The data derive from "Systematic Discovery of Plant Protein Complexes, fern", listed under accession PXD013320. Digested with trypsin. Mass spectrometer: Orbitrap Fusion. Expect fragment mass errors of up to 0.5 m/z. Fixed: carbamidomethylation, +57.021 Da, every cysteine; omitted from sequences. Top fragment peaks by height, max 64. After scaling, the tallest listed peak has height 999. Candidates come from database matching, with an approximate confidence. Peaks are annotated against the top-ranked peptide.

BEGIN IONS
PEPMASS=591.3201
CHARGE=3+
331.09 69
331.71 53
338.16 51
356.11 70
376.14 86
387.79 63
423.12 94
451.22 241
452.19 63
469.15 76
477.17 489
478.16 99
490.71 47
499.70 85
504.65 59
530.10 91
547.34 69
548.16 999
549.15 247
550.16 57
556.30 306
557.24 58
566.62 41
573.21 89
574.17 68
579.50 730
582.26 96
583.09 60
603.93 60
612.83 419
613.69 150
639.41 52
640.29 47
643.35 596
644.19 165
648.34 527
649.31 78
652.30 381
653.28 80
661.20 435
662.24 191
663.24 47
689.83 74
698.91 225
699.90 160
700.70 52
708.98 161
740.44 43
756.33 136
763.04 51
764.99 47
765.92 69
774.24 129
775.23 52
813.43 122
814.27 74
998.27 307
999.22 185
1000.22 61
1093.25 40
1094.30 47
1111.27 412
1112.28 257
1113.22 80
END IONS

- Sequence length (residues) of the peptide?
  Peptide length = 16 residues.

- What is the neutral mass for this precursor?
  By the relation M = (m/z − 1.00728) × 3, M is 1770.938 Da.

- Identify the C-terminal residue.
  Lysine (K).

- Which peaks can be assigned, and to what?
  331.09 y6++
356.11 b3
376.14 y3
469.15 b4
477.17 y4
478.16 y4 13C
490.71 b9-H2O++
499.70 b9++
530.10 y5-H2O
548.16 y5
549.15 y5 13C
556.30 b10++
566.62 y10++
612.83 b11++
648.34 b12++
652.30 y12++
661.20 y6
662.24 y6 13C
689.83 b13-H2O++
698.91 b13++
708.98 y13++
756.33 y7-H2O or y14-H2O++
774.24 y7
775.23 y7 13C
813.43 b15++
998.27 b9
999.22 b9 13C
1111.27 b10
1112.28 b10 13C

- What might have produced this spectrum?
  #1 ELLIGNNDELLATQTK - confident

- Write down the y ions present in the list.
  y3, y4, y5, y6, y7, y10, y12 and y13.

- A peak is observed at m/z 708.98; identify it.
  The ion y13++ gives the peak at m/z 708.98; it corresponds to the last 13 residues (IGNNDELLATQTK), charge 2+.

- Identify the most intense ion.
  m/z: 548.16 | Ion: y5 | Description: the last 5 residues (ATQTK), charge 1+